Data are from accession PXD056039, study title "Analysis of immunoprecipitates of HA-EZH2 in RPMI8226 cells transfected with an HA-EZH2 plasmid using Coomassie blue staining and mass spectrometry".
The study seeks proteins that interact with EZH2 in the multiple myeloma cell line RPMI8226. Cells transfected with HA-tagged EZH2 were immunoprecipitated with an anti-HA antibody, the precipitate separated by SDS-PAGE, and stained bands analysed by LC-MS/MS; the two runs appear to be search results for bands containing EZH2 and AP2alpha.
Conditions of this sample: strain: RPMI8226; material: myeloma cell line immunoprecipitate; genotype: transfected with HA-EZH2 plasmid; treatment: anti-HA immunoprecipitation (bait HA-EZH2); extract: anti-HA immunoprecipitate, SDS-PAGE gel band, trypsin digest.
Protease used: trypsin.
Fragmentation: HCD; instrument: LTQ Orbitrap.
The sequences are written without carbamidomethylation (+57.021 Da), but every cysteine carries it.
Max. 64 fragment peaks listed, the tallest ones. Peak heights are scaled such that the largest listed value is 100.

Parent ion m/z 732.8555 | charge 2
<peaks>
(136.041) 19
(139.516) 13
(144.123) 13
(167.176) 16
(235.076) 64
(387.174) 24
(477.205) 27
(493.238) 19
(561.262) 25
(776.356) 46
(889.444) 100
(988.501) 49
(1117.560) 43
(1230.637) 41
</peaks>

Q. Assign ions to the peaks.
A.
561.262	y5
776.356	y7 +NT
889.444	y8 +L
988.501	y9 +V
1117.560	y10 +E
1230.637	y11 +I
235.076	b2 +SM[Oxidation]
477.205	b4 +IE

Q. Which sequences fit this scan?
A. SM[Oxidation]IEVLNTDSSPR, very high, 99%

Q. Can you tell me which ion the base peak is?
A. m/z: 889.444 | Ion: y8 | Description: the last 8 residues (LNTDSSPR), charge 1+

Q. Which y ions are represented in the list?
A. y5, y7, y8, y9, y10 and y11.

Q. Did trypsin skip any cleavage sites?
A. Count: 0.

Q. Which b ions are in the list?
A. b2 and b4.